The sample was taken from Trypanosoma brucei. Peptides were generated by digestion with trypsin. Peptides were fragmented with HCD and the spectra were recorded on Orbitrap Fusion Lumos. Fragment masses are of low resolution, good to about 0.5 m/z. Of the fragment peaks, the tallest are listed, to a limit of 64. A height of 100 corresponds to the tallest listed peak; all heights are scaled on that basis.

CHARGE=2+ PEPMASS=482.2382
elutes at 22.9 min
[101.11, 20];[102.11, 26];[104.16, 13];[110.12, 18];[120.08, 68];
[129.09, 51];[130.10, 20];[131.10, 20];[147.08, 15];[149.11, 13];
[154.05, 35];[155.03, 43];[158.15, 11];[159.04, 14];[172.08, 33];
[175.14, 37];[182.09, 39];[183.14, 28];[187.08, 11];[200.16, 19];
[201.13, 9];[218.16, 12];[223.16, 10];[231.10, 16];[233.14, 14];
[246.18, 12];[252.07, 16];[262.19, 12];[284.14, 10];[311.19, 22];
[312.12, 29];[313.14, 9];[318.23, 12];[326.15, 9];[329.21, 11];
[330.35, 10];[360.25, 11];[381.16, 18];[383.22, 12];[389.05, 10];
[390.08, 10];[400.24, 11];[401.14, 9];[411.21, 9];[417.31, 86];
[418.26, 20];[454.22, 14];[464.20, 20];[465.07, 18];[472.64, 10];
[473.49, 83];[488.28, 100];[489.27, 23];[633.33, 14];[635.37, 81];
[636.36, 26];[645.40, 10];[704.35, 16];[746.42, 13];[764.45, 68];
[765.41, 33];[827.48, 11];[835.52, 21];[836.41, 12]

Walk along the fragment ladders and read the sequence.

With a charge of 2+, the precursor at m/z 482.2382 amounts to 962.462 Da as a neutral molecule.

The y ladder begins at 19.018 (water plus a proton) and is read from the C-terminus:
y1 175.14: +156.12 = R
y2 246.18: +71.04 = A
y3 360.25: +114.07 = N
y4 417.31: +57.06 = G
y5 488.28: +70.97 = A
y6 635.37: +147.09 = F
y7 764.45: +129.08 = E
y8 835.52: +71.07 = A
What remains between the final y ion and the whole peptide (MH+)? 127.95 = K/Q

From a start of one proton (1.007), the b ions read from the N-terminal end:
b2 200.16: +199.15 = tentatively A + K/Q, order unknown
b3 329.21: +129.05 = E

Matched peptide: QAEFAGNAR. Calculated mass: 962.457 Da. Note that the steps do not separate K from Q.

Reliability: firm
Peak identities: 101.11 a1, 120.08 immonium F, 158.15 y1-NH3, 172.08 a2, 175.14 y1, 182.09 b2-H2O, 200.16 b2, 246.18 y2, 311.19 b3-H2O, 312.12 b3-NH3, 318.23 y6^2, 329.21 b3, 360.25 y3, 400.24 y4-NH3, 417.31 y4, 473.49 precursor-H2O^2, 488.28 y5, 489.27 y5 iso1, 635.37 y6, 636.36 y6 iso1, 746.42 y7-H2O, 764.45 y7, 765.41 y7 iso1, 835.52 y8, 836.41 y8 iso1